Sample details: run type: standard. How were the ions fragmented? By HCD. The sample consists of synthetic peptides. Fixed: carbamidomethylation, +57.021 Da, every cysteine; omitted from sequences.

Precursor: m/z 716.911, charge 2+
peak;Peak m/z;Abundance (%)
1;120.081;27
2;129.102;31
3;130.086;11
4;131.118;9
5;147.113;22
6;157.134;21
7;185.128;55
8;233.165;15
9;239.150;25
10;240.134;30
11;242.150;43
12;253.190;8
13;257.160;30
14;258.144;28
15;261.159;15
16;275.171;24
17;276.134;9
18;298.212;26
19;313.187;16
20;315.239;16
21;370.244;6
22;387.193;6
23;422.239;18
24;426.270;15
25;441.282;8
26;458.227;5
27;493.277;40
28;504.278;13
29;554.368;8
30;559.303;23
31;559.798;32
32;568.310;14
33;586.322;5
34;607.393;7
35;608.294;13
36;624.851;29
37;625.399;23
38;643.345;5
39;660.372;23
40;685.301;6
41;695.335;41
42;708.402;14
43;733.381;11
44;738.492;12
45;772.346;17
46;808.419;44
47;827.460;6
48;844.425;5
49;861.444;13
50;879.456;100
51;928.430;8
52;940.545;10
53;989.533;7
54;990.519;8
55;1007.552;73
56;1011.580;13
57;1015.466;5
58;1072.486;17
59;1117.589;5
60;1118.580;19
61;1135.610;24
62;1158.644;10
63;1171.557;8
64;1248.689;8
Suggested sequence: LAIQKALSDAFQK [99%]
Modified residues: none; Monoisotopic mass: 1431.8086 Da; Intensity explained: 81%; Order not shown by the fragments: S8-D9
Identified fragments:
- y8, 879.456
- y9, 1007.552
- b2, 185.128
- y7, 808.419
- int(IQ), 242.150
- y6, 695.335
- y4, 493.277
- y10-NH3++, 559.798
- y1-H2O, 129.102
- y2-H2O, 257.160
- y11++, 624.851
- y2-NH3, 258.144
- F immonium, 120.081
- b3, 298.212
- y10, 1135.610
- y2, 275.171
- y10-H2O++, 559.303
- b6, 625.399
- y12++, 660.372
- y1, 147.113
- a2, 157.134
- y10-NH3, 1118.580
- y3, 422.239
- int(AIQ), 313.187
- b4, 426.270
- precursor-NH3++, 708.402
- y10++, 568.310
- y8-H2O, 861.444
- b10, 1011.580
- y9++, 504.278
- b7, 738.492
- y1-NH3, 130.086
- b11, 1158.644
- b9, 940.545
- int(FQ), 276.134
- int(AIQK), 441.282
- b5, 554.368
- y11, 1248.689
- y9-NH3, 990.519
- y9-H2O, 989.533
- b6-H2O, 607.393
- int(IQK), 370.244
- y10-H2O, 1117.589